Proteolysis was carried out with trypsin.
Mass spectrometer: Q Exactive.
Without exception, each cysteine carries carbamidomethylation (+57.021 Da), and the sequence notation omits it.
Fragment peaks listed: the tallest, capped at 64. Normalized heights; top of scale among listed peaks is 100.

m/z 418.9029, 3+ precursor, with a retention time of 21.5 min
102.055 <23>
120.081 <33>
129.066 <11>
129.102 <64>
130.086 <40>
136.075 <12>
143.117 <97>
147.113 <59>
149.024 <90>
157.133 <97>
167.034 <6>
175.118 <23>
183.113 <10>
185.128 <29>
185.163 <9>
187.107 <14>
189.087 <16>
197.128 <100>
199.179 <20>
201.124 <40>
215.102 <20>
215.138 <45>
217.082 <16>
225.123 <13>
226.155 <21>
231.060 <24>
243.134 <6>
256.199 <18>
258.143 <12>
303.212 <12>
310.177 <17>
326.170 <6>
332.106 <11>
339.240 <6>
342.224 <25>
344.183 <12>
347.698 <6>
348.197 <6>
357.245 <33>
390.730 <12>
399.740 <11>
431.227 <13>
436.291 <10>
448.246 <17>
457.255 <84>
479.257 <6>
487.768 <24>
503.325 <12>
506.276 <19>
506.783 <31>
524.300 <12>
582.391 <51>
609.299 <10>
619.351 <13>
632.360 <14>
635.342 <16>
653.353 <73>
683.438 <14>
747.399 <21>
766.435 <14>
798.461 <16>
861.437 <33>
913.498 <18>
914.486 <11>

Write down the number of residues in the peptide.
Length: 11 residues.

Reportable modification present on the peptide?
Yes, the peptide carries deamidation on N5.

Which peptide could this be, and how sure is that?
ELVDN[Deamidated]TPKPLK (0.99)

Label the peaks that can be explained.
102.055 a1 | 129.102 y1-18 | 130.086 y1-17 | 147.113 y1 | 215.138 a2 | 225.123 b2-18 | 243.134 b2 | 332.106 internal-DN[Deamidated]T | 339.240 y3-18 | 342.224 y6^2 | 357.245 y3 | 390.730 y7-18^2 | 399.740 y7^2 | 436.291 internal-PKPL | 448.246 y8-18^2 | 457.255 y8^2 | 506.783 y9^2 | 582.391 y5 | 683.438 y6 | 798.461 y7 | 913.498 y8